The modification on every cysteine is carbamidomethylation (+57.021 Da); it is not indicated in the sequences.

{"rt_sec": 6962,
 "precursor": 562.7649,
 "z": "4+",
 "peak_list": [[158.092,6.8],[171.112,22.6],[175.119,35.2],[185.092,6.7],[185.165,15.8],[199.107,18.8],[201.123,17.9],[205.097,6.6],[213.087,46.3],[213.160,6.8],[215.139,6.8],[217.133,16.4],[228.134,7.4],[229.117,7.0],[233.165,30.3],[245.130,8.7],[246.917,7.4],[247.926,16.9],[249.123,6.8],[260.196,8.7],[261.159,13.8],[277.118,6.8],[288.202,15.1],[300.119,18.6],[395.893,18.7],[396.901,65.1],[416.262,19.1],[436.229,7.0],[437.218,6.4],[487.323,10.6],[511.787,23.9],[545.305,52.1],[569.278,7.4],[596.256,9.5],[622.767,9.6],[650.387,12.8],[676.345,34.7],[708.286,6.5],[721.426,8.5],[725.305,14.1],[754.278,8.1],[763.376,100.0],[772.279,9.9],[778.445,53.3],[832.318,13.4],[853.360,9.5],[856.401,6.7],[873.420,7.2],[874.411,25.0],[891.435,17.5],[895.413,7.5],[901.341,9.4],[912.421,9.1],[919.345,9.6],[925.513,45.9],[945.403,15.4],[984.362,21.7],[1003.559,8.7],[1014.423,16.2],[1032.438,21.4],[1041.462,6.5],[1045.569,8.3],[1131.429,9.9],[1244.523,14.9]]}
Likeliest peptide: IFCCHGGLSPDLQSMEQIR
Reliability: 0.99
Lower-ranked matches: -
PTMs: only the fixed ones | Formula: C94H150N28O30S3 | Mass error: +3.1 ppm | Bonds covered: 12 of 18 | Precursor neutral mass: 2247.030 Da
Explained peaks:
| m/z | ion |
|---|---|
| 763.376 | y6 |
| 545.305 | y4 |
| 213.087 | PD internal |
| 175.119 | y1 |
| 676.345 | y5 |
| 233.165 | a2 |
| 874.411 | y7-NH3 |
| 171.112 | GL internal |
| 1032.438 | b9 |
| 416.262 | y3 |
| 300.119 | SPD internal |
| 201.123 | LS internal |
| 891.435 | y7 |
| 1014.423 | b9-H2O |
| 945.403 | b8 |
| 288.202 | y2 |
| 1244.523 | b11 |
| 261.159 | b2 |
| 832.318 | b7 |
| 622.767 | b11²⁺ |
| 228.134 | GGL internal |
| 873.420 | y7-H2O |
| 229.117 | DL internal |
| 158.092 | y1-NH3 |
| 185.092 | SP internal |
| 437.218 | y7-H2O²⁺ |

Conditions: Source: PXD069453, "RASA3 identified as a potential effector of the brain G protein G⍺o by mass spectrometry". The origin of the sample is Mus musculus. Sample conditions: material: whole brain lysate immunoprecipitate; treatment: anti-Gαo IP, GTPγS; dose: 100 µM nucleotide; extract: gel plug in-gel tryptic digest. The protein sample was treated with trypsin for digestion. Precursors were fragmented using HCD; instrument: Q Exactive Plus.